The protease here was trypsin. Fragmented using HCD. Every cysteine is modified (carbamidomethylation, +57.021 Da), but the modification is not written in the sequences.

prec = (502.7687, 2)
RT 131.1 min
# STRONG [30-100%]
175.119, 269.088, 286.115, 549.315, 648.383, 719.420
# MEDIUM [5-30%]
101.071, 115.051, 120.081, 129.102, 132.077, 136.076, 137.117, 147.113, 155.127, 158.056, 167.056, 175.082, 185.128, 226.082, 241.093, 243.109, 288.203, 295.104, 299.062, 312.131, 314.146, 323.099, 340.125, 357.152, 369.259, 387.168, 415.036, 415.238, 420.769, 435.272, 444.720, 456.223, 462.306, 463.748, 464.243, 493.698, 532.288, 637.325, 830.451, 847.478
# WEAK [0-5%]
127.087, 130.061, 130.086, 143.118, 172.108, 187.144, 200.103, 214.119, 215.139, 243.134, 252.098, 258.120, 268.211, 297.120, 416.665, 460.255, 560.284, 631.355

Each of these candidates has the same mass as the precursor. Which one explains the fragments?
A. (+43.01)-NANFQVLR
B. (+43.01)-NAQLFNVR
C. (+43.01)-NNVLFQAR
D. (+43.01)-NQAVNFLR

Pick D, (+43.01)-NQAVNFLR. The b and y ion matches total 4 for A, 5 for B, 3 for C and 11 for D.

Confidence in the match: 99%
Assignments: 648.38 is y(5), 549.32 is y(4), 719.42 is y(6), 286.12 is b(2), 269.09 is b(2)-NH3, 175.12 is y(1), 357.15 is b(3), 340.13 is b(3)-NH3, 101.07 is imm(Q), 120.08 is imm(F), 847.48 is y(7), 158.06 is b(1), 288.20 is y(2), 435.27 is y(3), 532.29 is y(4)-NH3, 830.45 is y(7)-NH3, 456.22 is b(4), 172.11 is internal QA-CO, 200.10 is internal QA, 631.36 is y(5)-NH3, 130.06 is a(1), 214.12 is internal VN, 258.12 is a(2)